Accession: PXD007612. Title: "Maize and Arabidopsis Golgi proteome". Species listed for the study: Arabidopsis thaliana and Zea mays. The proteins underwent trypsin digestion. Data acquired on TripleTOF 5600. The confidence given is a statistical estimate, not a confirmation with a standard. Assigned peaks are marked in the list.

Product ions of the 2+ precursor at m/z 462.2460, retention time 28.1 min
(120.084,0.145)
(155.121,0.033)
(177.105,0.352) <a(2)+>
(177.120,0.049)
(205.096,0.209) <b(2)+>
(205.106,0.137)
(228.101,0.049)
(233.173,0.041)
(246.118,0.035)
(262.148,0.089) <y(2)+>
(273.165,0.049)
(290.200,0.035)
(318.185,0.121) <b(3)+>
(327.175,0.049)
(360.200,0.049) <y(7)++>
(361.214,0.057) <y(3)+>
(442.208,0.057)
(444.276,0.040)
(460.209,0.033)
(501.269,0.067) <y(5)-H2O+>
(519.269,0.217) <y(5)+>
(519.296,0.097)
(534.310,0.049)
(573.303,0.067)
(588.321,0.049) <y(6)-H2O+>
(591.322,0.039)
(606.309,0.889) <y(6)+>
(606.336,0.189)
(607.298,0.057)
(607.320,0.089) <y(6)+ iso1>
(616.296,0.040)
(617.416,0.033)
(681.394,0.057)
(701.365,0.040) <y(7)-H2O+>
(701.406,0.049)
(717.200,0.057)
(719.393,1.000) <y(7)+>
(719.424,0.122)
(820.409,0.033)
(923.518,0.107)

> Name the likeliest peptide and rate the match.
{"GFLSGTVDK": "almost certain"}

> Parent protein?
Bet1-like SNARE 1-1 (BET11_1, A0A317Y1R5, Zea mays), residues 94 to 102 (other genes whose proteins hold it: 4).

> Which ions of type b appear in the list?
b2 and b3.

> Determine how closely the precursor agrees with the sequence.
Calc. m/z 462.2453, error +1.6 ppm.